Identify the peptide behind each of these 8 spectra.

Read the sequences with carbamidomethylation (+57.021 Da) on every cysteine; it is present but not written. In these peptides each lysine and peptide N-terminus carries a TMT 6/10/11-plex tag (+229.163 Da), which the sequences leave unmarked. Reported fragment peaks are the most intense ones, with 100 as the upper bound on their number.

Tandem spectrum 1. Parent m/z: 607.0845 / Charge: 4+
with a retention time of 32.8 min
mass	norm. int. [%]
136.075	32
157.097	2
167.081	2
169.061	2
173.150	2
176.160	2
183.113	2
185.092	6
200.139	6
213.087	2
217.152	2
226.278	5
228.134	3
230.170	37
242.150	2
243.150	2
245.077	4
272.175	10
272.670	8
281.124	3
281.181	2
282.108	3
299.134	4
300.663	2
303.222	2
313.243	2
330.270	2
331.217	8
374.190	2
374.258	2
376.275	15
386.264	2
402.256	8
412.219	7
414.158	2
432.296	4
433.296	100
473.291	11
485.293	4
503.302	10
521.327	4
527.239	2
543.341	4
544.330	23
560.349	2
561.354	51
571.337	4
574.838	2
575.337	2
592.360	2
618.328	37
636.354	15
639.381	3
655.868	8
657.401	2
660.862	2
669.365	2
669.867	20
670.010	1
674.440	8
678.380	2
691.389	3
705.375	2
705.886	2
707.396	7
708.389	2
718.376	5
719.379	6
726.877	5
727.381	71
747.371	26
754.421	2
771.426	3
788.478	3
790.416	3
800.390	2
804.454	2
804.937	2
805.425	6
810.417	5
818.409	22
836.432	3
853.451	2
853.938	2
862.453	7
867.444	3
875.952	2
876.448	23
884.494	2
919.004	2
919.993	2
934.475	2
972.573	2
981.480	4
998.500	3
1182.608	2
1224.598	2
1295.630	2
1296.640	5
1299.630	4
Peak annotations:
* 136.08 = imm(Y)
* 157.10 = internal PS-28
* 167.08 = internal PS-18
* 185.09 = internal PS
* 200.14 = internal NL-28
* 213.09 = internal DP
* 217.15 = y2^2
* 228.13 = internal NL
* 230.17 = tag ion
* 242.15 = internal LQ
* 245.08 = internal DE
* 272.67 = y3-17^2
* 281.12 = internal PSN-18
* 281.18 = y3^2
* 299.13 = internal PSN
* 303.22 = a1
* 331.22 = b1
* 374.26 = a2
* 376.28 = y1
* 402.26 = b2
* 412.22 = internal PSNL
* 414.16 = internal DPSN
* 433.30 = y2
* 473.29 = internal KD
* 485.29 = b3-18
* 503.30 = b3
* 521.33 = internal YK
* 543.34 = y3-18
* 544.33 = y3-17
* 561.35 = y3
* 592.36 = internal AYK
* 618.33 = b4
* 636.35 = internal YKD
* 660.86 = b8-18^2
* 669.87 = b8^2
* 674.44 = y4
* 707.40 = internal AYKD
* 718.38 = b9-18^2
* 719.38 = a5
* 727.38 = b9^2
* 747.37 = b5
* 788.48 = y5
* 790.42 = a6
* 800.39 = b6-18
* 804.45 = y10^2
* 810.42 = b11-18^2
* 818.41 = b6
* 867.44 = b12-18^2
* 876.45 = b12^2
* 972.57 = y7
Proposed peptide: TATDEAYKDPSNLQGK
Certainty: near certain, 99%
Modified residues: only the fixed ones; Theoretical neutral mass: 2424.3105 Da; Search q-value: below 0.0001; Protein match: Spectrin alpha chain, non-erythrocytic 1 (SPTAN1, Q13813)

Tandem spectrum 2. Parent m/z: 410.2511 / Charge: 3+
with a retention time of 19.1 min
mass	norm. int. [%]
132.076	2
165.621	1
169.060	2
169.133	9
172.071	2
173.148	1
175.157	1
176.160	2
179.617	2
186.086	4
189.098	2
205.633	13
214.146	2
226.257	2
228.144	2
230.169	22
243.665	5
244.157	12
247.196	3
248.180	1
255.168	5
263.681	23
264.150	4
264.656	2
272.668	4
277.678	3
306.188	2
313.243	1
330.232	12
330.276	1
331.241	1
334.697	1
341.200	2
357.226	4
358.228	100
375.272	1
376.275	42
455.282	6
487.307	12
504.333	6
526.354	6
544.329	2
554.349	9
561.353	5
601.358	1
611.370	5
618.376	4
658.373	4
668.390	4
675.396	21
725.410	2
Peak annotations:
* 172.07 = internal GGG
* 186.09 = internal GQ
* 230.17 = tag ion
* 244.16 = y2-17^2
* 272.67 = y3-17^2
* 330.23 = a1
* 358.23 = b1
* 376.28 = y1
* 455.28 = b2
* 487.31 = y2-17
* 504.33 = y2
* 526.35 = a3
* 544.33 = y3-17
* 554.35 = b3
* 561.35 = y3
* 611.37 = b4
* 618.38 = y4
* 658.37 = y5-17
* 668.39 = b5
* 675.40 = y5
* 725.41 = b6
Proposed peptide: QPVGGGQK
Certainty: near certain, 99%
Modified residues: only the fixed ones; Theoretical neutral mass: 1227.7341 Da; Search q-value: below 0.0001; Protein match: Nucleolar and coiled-body phosphoprotein 1 (NOLC1, Q14978)

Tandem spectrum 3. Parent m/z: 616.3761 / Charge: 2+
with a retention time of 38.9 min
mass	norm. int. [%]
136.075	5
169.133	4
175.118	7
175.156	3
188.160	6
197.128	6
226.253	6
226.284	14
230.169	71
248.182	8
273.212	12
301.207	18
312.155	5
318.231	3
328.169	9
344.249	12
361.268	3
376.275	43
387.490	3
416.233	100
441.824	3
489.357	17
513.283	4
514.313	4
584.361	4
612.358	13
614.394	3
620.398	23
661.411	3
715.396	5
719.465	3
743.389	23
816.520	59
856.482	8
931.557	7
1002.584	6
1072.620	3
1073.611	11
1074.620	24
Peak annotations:
* 169.13 = internal PV-28
* 197.13 = internal PV
* 230.17 = tag ion
* 273.21 = a1
* 301.21 = b1
* 312.16 = internal DPV
* 328.17 = internal PVM
* 376.28 = y1
* 416.23 = b2
* 489.36 = y2
* 513.28 = b3
* 584.36 = a4
* 612.36 = b4
* 620.40 = y3
* 715.40 = a5
* 719.47 = y4
* 743.39 = b5
* 816.52 = y5
* 856.48 = b6
* 931.56 = y6
Proposed peptide: ADPVMIK
Certainty: near certain, 99%
Modified residues: only the fixed ones; Theoretical neutral mass: 1230.7412 Da; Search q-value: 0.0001; Protein match: Glutamyl-tRNA(Gln) amidotransferase subunit B, mitochondrial (GATB, O75879)

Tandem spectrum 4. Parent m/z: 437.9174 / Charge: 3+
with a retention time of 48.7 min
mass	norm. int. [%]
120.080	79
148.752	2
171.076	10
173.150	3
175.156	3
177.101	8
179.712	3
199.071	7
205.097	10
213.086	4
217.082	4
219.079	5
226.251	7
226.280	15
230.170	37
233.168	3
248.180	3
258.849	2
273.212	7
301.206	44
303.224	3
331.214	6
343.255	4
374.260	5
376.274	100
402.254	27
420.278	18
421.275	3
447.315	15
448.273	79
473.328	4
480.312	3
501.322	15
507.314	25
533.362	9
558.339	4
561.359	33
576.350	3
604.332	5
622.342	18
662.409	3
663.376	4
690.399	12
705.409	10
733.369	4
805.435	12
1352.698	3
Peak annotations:
* 120.08 = imm(F)
* 230.17 = tag ion
* 273.21 = a1
* 301.21 = b1
* 376.27 = y1
* 420.28 = a2
* 448.27 = b2
* 507.31 = y2
* 533.36 = a3
* 561.36 = b3
* 604.33 = y3-18
* 622.34 = y3
* 662.41 = a4
* 690.40 = b4
* 733.37 = y4-18
* 805.44 = b5
Proposed peptide: AFLEDMK
Certainty: near certain, 98%
Modified residues: only the fixed ones; Theoretical neutral mass: 1310.7310 Da; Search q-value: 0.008; Protein match: THUMP domain-containing protein 1 (THUMPD1, Q9NXG2)

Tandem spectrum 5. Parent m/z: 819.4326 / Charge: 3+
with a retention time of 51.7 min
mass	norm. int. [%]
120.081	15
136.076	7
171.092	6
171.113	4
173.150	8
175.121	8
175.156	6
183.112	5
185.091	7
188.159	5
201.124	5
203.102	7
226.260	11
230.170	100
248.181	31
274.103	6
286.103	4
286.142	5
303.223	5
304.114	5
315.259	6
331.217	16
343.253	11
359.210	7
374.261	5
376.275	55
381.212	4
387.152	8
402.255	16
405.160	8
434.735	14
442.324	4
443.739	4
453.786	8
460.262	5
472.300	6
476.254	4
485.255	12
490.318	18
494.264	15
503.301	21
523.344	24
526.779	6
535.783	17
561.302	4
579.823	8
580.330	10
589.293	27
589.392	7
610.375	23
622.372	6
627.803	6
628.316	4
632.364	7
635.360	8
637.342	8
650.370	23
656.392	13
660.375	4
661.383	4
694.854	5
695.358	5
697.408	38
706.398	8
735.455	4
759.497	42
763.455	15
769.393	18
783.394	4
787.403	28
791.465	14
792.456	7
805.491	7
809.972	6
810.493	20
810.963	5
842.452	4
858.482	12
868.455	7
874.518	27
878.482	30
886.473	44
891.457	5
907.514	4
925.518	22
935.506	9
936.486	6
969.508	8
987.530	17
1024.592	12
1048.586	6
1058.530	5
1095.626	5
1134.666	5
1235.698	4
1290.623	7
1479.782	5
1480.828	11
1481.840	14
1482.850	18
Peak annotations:
* 120.08 = imm(F)
* 230.17 = tag ion
* 274.10 = internal SDA
* 286.10 = internal TSD-18
* 286.14 = internal AVD
* 304.11 = internal TSD
* 331.22 = a1
* 359.21 = b1
* 376.28 = y1
* 405.16 = internal TTSD
* 460.26 = b2
* 523.34 = y2
* 561.30 = a3
* 610.38 = y3
* 697.41 = y4
* 769.39 = b5-18
* 787.40 = b5
* 810.49 = y5
* 858.48 = a6
* 868.46 = b6-18
* 886.47 = b6
* 907.51 = y6-18
* 925.52 = y6
* 969.51 = b7-18
* 987.53 = b7
* 1024.59 = y7
* 1095.63 = y8
* 1290.62 = b10
Proposed peptide: ETEPTVTTSDAAVDLSSFK
Certainty: near certain, 99%
Modified residues: only the fixed ones; Theoretical neutral mass: 2455.2736 Da; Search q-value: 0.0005; Protein match: Multiple PDZ domain protein (MPDZ, O75970)

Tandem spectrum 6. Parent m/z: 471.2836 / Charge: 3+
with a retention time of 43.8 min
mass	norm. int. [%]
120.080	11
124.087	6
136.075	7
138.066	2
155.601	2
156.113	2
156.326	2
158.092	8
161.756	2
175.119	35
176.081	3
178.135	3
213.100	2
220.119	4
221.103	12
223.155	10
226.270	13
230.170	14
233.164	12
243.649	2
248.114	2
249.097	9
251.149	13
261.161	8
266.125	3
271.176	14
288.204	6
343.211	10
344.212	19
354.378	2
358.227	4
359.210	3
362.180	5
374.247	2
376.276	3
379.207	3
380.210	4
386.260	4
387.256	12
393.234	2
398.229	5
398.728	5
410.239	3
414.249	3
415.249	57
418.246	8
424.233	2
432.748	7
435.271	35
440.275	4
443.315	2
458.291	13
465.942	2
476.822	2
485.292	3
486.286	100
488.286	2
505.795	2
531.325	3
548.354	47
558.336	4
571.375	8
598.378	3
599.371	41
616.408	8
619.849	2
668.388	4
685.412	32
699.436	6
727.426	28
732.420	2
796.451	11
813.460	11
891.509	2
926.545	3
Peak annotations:
* 120.08 = imm(F)
* 158.09 = y1-17
* 175.12 = y1
* 223.16 = internal HL-28
* 230.17 = tag ion
* 233.16 = internal LF-28
* 251.15 = internal HL
* 261.16 = internal LF
* 266.13 = internal QH
* 271.18 = y2-17
* 288.20 = y2
* 343.21 = y5^2
* 344.21 = b1
* 379.21 = internal LQH
* 387.26 = a2
* 398.73 = y6-17^2
* 415.25 = b2
* 418.25 = y3-17
* 424.23 = b6-17^2
* 432.75 = b6^2
* 435.27 = y3
* 458.29 = a3
* 486.29 = b3
* 531.33 = y4-17
* 548.35 = y4
* 571.38 = a4
* 599.37 = b4
* 668.39 = y5-17
* 685.41 = y5
* 699.44 = a5
* 727.43 = b5
* 796.45 = y6-17
Proposed peptide: NAALQHLFIR
Certainty: near certain, 99%
Modified residues: only the fixed ones; Theoretical neutral mass: 1410.8299 Da; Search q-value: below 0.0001; Protein match: PR domain zinc finger protein 10 (PRDM10, Q9NQV6)

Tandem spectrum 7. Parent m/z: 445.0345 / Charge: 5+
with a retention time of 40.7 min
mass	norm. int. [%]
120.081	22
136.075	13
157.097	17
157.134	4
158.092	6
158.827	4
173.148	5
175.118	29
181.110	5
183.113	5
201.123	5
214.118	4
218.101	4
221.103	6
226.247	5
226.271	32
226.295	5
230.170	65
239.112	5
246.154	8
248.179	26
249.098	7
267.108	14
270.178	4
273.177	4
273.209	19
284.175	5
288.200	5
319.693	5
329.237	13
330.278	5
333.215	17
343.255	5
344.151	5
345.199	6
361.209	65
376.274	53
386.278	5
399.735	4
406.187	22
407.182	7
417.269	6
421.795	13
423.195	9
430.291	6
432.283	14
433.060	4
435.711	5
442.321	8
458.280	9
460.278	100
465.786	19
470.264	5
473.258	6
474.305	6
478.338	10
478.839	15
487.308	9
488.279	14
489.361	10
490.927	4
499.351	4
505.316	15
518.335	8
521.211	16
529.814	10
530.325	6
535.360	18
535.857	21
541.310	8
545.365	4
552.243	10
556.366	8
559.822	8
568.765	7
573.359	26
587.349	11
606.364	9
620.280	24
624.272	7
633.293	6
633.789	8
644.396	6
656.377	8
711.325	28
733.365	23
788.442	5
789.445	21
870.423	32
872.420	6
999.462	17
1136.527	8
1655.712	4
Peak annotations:
* 158.09 = y1-17
* 175.12 = y1
* 214.12 = internal GVG
* 230.17 = tag ion
* 246.15 = y2
* 333.22 = a1
* 361.21 = b1
* 406.19 = y3
* 423.20 = internal GVEH
* 432.28 = a2
* 435.71 = y7^2
* 460.28 = b2
* 521.21 = y4
* 545.37 = a3
* 568.77 = y9^2
* 573.36 = b3
* 620.28 = y5
* 624.27 = y10-18^2
* 633.29 = y10^2
* 644.40 = b4
* 711.33 = y12^2
* 733.37 = y6
* 870.42 = y7
* 872.42 = y16-18^2
* 999.46 = y8
* 1136.53 = y9
Proposed peptide: MVLAGVGVEHEHLVDCAR
Certainty: near certain, 99%
Modified residues: only the fixed ones; Theoretical neutral mass: 2220.1346 Da; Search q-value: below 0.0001; Protein match: Mitochondrial-processing peptidase subunit alpha (PMPCA, Q10713)

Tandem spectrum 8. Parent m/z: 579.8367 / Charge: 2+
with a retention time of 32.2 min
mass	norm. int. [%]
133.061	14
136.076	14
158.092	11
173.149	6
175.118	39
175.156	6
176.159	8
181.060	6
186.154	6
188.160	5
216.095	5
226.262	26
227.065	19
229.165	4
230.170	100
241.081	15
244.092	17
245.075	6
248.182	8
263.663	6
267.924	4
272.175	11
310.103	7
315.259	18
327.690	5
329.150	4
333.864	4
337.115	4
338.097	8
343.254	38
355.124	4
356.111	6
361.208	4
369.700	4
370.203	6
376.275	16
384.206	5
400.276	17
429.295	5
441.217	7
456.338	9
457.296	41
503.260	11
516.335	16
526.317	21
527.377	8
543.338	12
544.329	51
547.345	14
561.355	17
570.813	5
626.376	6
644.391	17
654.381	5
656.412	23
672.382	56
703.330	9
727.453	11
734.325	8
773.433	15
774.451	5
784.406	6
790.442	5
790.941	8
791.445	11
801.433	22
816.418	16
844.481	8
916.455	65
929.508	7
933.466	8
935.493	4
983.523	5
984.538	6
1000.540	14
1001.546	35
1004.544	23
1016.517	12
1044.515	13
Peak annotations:
* 158.09 = y1-17
* 175.12 = y1
* 230.17 = tag ion
* 315.26 = a1
* 343.25 = b1
* 456.34 = b2
* 503.26 = y4
* 527.38 = b3
* 656.41 = b4
* 703.33 = y6
* 727.45 = b5
* 816.42 = y7
* 984.54 = b7
Proposed peptide: LLAEAQER
Certainty: near certain, 98%
Modified residues: only the fixed ones; Theoretical neutral mass: 1157.6607 Da; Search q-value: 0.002; Protein match: E3 ubiquitin-protein ligase TRIM41 (TRIM41, Q8WV44)

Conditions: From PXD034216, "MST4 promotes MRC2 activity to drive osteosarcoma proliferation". Species sampled: Homo sapiens. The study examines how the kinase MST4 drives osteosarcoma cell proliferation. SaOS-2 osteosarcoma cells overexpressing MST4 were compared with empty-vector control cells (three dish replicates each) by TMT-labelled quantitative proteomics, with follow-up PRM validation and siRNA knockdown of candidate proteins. Conditions of this sample: strain: SaOS-2; material: osteosarcoma cells; tmt mix: MST4 overexpression and empty vector control, three replicates each. Proteolytic enzyme: trypsin. Precursors were fragmented using HCD; instrument: Orbitrap Fusion.